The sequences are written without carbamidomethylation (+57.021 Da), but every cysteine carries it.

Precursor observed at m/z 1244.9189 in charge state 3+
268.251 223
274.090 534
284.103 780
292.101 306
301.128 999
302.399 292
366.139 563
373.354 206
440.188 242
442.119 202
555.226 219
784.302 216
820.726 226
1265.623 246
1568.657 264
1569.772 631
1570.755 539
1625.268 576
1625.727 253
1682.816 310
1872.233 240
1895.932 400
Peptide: WNPSPPACEPNSCINLPDIPHASWETYPRPTK picked at isotope +1
Match probability: 0.35
Matched peaks: 284.10 is b2-NH3, 301.13 is b2, 555.23 is int(PPACE), 1569.77 is y13

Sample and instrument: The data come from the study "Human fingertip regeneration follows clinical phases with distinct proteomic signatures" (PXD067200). The sample analysed here came from Homo sapiens. Enzyme used for proteolysis: trypsin. MS instrument: Q Exactive HF.